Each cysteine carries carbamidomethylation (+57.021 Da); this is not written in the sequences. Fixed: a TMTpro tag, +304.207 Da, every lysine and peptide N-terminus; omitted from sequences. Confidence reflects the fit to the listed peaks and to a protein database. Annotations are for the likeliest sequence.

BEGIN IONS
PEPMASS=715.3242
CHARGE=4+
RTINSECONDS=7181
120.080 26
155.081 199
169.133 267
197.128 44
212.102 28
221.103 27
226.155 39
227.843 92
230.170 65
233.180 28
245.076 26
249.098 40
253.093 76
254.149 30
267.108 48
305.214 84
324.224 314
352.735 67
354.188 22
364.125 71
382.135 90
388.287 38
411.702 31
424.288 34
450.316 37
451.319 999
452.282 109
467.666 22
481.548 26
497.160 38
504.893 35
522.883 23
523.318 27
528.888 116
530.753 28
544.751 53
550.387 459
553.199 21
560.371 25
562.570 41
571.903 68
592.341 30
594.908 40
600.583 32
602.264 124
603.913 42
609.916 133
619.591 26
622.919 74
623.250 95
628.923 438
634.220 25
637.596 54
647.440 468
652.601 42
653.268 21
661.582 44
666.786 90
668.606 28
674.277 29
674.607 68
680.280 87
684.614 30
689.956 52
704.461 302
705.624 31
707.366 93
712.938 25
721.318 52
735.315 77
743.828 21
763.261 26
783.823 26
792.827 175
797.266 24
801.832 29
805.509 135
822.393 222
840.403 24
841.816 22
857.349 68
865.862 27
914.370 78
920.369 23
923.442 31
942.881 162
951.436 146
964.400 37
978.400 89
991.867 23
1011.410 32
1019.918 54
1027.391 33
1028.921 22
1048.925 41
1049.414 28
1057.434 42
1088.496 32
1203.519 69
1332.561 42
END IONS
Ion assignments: 451.32 y(1), 550.39 y(2), 647.44 y(3), 324.22 y(3)(2+), 704.46 y(4), 352.74 y(4)(2+), 805.51 y(5), 452.28 b(1), 523.32 b(2), 920.37 b(5), 1049.41 b(6), 841.82 b(11)(2+), 991.87 b(14)(2+), 661.58 b(14)(3+), 1027.39 b(15)(2+), 592.34 b(3)-98, 707.37 b(4)-98, 822.39 b(5)-98, 951.44 b(6)-98, 1088.50 b(7)-98, 544.75 b(7)-98(2+), 1203.52 b(8)-98, 602.26 b(8)-98(2+), 1332.56 b(9)-98, 666.79 b(9)-98(2+), 735.32 b(10)-98(2+), 792.83 b(11)-98(2+), 857.35 b(12)-98(2+), 914.37 b(13)-98(2+), 942.88 b(14)-98(2+), 978.40 b(15)-98(2+), 1028.92 b(16)-98(2+), 1057.43 b(17)-98(2+), 424.29 a(1), 155.08 int GP, 169.13 int PV-28, 197.13 int PV, 245.08 int DE, 249.10 int EH-18, 253.09 int HD, 254.15 int GPV, 267.11 int EH, 364.13 int DEH-18, 382.14 int DEH, 497.16 int DDEH, 120.08 Imm-F, 305.21 tag ion
Ranking:
1. FAS(ph)DDEHDEHDENGATGPVK | 99%
Formula: C105[13C]14H179N28[15N]4O47P
Calculated mass: 2857.2689 Da
Precursor mass error: -0.4 ppm
Matched intensity: 69%
Backbone bonds with an ion: 11 of 19
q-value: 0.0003
Protein's organism: Homo sapiens
Observed mass: 2857.268 Da
Stretches of unproven order: S3-D5, H7-D11, E12-G14

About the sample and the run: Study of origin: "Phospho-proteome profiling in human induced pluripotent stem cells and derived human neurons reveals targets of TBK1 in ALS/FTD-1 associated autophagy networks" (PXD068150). Species: Homo sapiens. Sample conditions: method: TMTpro 18-plex, Orbitrap HCD MS2. The protease used was trypsin. Acquired with HCD fragmentation.